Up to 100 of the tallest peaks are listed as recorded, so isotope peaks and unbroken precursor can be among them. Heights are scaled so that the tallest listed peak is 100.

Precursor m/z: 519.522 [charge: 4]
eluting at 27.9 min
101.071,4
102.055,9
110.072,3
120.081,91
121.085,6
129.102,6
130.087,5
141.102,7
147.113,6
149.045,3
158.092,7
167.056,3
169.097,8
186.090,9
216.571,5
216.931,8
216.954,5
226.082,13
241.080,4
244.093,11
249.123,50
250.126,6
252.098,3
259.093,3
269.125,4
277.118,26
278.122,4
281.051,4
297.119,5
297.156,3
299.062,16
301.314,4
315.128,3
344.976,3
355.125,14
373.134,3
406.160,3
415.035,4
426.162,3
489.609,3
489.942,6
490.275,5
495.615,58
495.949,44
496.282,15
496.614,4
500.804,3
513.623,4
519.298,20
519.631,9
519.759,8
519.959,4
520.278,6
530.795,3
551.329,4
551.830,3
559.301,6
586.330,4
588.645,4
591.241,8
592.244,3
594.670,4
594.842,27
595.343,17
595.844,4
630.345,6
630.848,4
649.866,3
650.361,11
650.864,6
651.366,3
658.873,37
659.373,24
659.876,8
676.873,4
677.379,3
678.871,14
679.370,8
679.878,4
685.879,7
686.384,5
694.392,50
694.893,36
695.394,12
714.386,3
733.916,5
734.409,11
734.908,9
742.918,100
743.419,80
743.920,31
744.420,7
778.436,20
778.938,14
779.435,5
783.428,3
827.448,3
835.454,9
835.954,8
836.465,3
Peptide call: FEENAPAQSTGVRRQGSIK - firm, 99%
Modifications: none; Elemental formula: C87H143N29O30; Explained intensity: 82%; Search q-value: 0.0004; Taxon: Mus musculus; Residues the ladder does not order: F1-E2, G11-I18
Ion assignments: 742.918 = y14²⁺; 120.081 = imm(F); 743.419 = y14²⁺ isotope; 495.615 = y14³⁺; 249.123 = a2; 694.392 = y13²⁺; 495.949 = y14³⁺ isotope; 658.873 = y12²⁺; 694.893 = y13²⁺ isotope; 743.920 = y14²⁺ 2nd isotope; 594.842 = y11²⁺; 277.118 = b2; 659.373 = y12²⁺ isotope; 778.436 = y15²⁺; 595.343 = y11²⁺ isotope; 496.282 = y14³⁺ 2nd isotope; 355.125 = internal EEN-H2O; 778.938 = y15²⁺ isotope; 226.082 = internal EN-H2O; 695.394 = y13²⁺ 2nd isotope; 244.093 = internal EN; 650.361 = y12-NH3²⁺; 734.409 = y14-NH3²⁺; 835.454 = y16²⁺; 734.908 = y14-NH3²⁺ isotope; 102.055 = imm(E); 591.241 = b5; 835.954 = y16²⁺ isotope; 659.876 = y12²⁺ 2nd isotope; 169.097 = internal AP; 141.102 = internal AP-CO; 685.879 = y13-NH3²⁺; 744.420 = y14²⁺ 3rd isotope; 147.113 = y1; 650.864 = y12-NH3²⁺ isotope; 129.102 = y1-H2O; 121.085 = imm(F) isotope; 250.126 = a2 isotope; 779.435 = y15²⁺ 2nd isotope; 130.087 = y1-NH3; 733.916 = y14-H2O²⁺; 686.384 = y13-NH3²⁺ isotope; 297.119 = internal ENA-H2O; 101.071 = imm(Q); 551.329 = y10²⁺; 586.330 = y11-NH3²⁺; 595.844 = y11²⁺ 2nd isotope; 496.614 = y14³⁺ 3rd isotope; 278.122 = b2 isotope; 241.080 = internal EE-H2O; 315.128 = internal ENA; 297.156 = internal PAQ; 649.866 = y12-H2O²⁺; 406.160 = b3; 551.830 = y10²⁺ isotope; 259.093 = internal EE; 592.244 = b5 isotope; 651.366 = y12-NH3²⁺ 2nd isotope; 373.134 = internal EEN; 500.804 = y9²⁺

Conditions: Material from Mus musculus was analysed. Conditions of this sample: strain: C57BL/10J; extract: SDS lysate, MED FASP LysC and trypsin digest. Digested with trypsin. Precursors were fragmented using HCD; instrument: Q Exactive HF.